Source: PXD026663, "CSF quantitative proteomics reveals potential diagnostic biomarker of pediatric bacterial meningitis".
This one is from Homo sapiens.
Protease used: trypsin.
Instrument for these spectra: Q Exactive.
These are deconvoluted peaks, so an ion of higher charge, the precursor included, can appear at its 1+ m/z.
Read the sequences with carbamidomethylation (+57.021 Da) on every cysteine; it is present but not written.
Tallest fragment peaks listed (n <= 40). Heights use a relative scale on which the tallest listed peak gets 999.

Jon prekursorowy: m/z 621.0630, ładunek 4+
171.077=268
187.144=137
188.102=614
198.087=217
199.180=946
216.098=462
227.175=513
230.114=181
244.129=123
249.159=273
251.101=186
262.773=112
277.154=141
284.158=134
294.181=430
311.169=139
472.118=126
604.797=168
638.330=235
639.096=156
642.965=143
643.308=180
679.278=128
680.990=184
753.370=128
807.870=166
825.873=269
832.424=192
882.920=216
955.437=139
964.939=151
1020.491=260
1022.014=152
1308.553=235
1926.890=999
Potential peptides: {"NTLIIYLDKVSHSEDDCLAFK": "90%"}
Mods: only the fixed ones
Bonds covered: 7 of 20
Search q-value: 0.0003
Taxon: Homo sapiens
Neutral mass: 2480.223 Da
Residues whose order the peaks leave open: N1-T2, Y6-L7, D8-V10, S11-D16, C17-A19, F20-K21
Labelled peaks: 188.102 a2, 198.087 b2-H2O, 199.180 int. LI-CO, 216.098 b2, 227.175 int. LI, 244.129 int. DK, 277.154 y2-NH3, 294.181 y2, 311.169 b3-H2O, 638.330 y5, 642.965 y16+++, 825.873 y14++, 955.437 y16-NH3++, 1020.491 y17++, 1308.553 y11, 1926.890 y16